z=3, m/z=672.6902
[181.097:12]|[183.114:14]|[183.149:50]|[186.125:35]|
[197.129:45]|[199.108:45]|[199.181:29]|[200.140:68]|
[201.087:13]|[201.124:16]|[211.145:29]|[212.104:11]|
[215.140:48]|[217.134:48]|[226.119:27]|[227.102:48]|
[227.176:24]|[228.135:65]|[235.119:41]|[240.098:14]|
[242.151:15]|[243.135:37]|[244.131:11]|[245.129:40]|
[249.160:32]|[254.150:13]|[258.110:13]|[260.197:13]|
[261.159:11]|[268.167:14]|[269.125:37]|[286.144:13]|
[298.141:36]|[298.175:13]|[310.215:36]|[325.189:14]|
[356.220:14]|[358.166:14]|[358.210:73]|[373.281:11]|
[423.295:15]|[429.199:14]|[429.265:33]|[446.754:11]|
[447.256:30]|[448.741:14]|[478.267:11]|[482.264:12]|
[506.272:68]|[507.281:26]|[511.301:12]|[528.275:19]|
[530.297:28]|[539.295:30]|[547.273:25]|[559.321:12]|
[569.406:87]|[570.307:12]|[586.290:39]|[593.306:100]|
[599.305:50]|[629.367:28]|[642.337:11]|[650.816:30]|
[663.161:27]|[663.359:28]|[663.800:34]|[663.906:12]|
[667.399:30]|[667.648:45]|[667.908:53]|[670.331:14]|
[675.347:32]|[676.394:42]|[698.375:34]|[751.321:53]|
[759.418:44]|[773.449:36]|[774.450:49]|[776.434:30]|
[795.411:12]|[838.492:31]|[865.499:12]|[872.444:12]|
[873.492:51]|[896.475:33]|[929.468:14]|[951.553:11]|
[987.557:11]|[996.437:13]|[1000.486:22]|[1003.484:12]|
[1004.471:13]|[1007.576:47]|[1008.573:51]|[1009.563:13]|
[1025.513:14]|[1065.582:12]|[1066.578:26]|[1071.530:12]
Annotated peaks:
m/z 244.131: y2-NH3
m/z 261.159: y2
m/z 286.144: b3
m/z 358.210: y3
m/z 528.275: b5
m/z 530.297: y5
m/z 599.305: b6
m/z 629.367: y6
m/z 698.375: b7
m/z 759.418: y7-NH3
m/z 776.434: y7
m/z 873.492: y8
First choice: VADELAVITC[Carbamidomethyl]APFVTAPNK - good
Modified residues: carbamidomethylation on C10; Formula: C90H146N22O28S; Calculated monoisotopic mass: 2015.0398 Da; Mass error: +4.5 ppm; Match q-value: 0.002; Precursor neutral mass: 2015.049 Da

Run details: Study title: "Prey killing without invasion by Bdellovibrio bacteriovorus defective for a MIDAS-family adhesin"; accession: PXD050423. Conditions of this sample: organism: Escherichia coli prey with Bdellovibrio bacteriovorus predator; strain: B. bacteriovorus HD100 Δbd0875 on E. coli S17-1; material: empty bdelloplasts enriched by Percoll gradient; genotype: predator deletion of bd0875 (MIDAS adhesin). Cleavage enzyme: trypsin. Instrument: Q Exactive, HCD.